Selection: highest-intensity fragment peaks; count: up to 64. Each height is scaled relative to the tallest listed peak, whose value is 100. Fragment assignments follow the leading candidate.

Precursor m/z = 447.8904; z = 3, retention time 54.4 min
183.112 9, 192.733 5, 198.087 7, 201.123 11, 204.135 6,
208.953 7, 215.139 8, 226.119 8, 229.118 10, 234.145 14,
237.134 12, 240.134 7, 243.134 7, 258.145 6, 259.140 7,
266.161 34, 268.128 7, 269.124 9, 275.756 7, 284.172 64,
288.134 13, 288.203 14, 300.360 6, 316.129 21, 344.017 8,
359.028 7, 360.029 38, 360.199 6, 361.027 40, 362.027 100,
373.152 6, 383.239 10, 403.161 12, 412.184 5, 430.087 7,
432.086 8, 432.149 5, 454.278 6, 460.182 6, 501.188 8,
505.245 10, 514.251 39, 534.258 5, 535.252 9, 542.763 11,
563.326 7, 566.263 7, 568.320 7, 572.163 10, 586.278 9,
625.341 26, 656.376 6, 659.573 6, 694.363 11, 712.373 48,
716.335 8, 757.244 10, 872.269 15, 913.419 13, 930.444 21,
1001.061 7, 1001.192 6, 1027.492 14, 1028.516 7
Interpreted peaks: 284.172 = y2, 383.239 = y3, 454.278 = y4, 568.320 = y5, 625.341 = y6, 712.373 = y7, 930.444 = y8, 1027.492 = y9, 514.251 = y9²⁺, 542.763 = y10²⁺, 586.278 = y11²⁺, 258.145 = b3, 266.161 = y2-H2O, 694.363 = y7-H2O, 913.419 = y8-NH3, 505.245 = y9-H2O²⁺, 240.134 = b3-H2O, 373.152 = int. GPW[Dioxidation], 403.161 = int. PW[Dioxidation]S, 460.182 = int. SGPW[Dioxidation]
Proposed peptides:
#1 AVSGPW[Dioxidation]SGNAVHK - 90%
Modified residues: dioxidation on W6 | Precursor mass error: +1.5 ppm | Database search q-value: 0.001 | From protein: P840 reaction center 17 kDa protein (pscD, Q8KEP5) | Residues: 18-30 | Measured neutral mass: 1340.649 Da

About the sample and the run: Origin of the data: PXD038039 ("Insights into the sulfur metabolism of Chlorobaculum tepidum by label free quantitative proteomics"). Organism(s): Chlorobaculum tepidum TLS. Proteins were subjected to digestion with trypsin. Peptides were fragmented with HCD.